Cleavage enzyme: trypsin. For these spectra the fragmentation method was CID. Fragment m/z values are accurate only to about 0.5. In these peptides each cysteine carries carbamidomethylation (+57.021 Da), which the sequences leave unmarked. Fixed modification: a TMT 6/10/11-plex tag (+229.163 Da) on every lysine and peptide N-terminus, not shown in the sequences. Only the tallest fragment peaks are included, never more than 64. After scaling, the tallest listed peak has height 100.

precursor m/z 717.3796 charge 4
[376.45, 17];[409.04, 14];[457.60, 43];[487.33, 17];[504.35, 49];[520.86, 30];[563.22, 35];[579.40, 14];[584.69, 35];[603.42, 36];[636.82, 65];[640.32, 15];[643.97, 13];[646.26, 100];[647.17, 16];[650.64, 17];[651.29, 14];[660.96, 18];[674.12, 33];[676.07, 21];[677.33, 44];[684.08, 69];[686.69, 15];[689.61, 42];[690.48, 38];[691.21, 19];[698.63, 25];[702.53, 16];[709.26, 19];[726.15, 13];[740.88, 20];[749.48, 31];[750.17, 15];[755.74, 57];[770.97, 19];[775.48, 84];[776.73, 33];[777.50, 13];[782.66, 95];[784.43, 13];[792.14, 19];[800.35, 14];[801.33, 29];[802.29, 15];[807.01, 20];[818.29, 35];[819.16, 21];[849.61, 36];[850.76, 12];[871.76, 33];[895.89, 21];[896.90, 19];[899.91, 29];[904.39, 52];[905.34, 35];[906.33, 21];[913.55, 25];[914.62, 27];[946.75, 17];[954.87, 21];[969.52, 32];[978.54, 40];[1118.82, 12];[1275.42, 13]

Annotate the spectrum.
b15^3 = 646.26 | b5 = 775.48 | b16^3 or y10^2 = 684.08 | b18^3 = 755.74 | y2 = 504.35 | y4 = 690.48 | y3 = 603.42 | b3 = 563.22 | b13^2 = 871.76 | b7^2 = 520.86 | b14^2 = 899.91 | y6-H2O = 913.55 | b12^2 = 807.01 | y2-NH3 = 487.33 | y12^2 = 784.43

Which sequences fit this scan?
DMSLVHQQMAELEGHLQSVQK (confidence 99%)

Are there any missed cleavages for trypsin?
Missed sites: 0.